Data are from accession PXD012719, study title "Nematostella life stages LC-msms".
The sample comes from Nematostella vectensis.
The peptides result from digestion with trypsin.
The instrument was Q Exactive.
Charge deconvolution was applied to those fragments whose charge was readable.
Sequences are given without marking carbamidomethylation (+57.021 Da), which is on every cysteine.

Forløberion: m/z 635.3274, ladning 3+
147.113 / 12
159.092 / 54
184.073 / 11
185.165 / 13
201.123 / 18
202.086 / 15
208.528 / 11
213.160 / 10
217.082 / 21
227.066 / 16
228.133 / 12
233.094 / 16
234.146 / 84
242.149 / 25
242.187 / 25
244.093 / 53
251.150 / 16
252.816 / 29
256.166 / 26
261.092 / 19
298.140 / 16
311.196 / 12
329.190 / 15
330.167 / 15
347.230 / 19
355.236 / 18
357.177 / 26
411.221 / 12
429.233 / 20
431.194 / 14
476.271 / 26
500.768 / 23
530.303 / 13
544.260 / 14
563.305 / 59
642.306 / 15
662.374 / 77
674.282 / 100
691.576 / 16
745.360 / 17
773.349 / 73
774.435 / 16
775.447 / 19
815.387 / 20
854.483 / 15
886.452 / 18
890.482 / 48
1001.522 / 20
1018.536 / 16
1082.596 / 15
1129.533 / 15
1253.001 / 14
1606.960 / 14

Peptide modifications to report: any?
Negative.

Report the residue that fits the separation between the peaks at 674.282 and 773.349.
The gap equals 99.067 and corresponds to valine (V), which has a residue mass of 99.068.

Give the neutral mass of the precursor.
It is 1902.960 Da, since (m/z − 1.00728) × 3 gives that value.

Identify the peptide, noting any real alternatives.
MEGLQDVIQDIVSEIKS
Match probability: 99%
Runners-up: none close

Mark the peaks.
234.15 -> y2, 347.23 -> y3, 476.27 -> y4, 563.31 -> y5, 662.37 -> y6, 775.45 -> y7, 890.48 -> y8, 1018.54 -> y9, 261.09 -> b2, 431.19 -> b4, 674.28 -> b6, 773.35 -> b7, 1129.53 -> b10, 1001.52 -> y9-NH3, 500.77 -> y9-H2O++, 233.09 -> a2, 745.36 -> a7, 185.17 -> VI-CO internal, 213.16 -> VI internal, 217.08 -> SE internal, 242.15 -> LQ internal, 242.19 -> IK internal, 244.09 -> QD internal, 330.17 -> SEI internal, 357.18 -> LQD internal, 429.23 -> IVSE internal

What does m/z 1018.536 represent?
The ion y9 accounts for m/z 1018.536: the last 9 residues (QDIVSEIKS), charge 1+.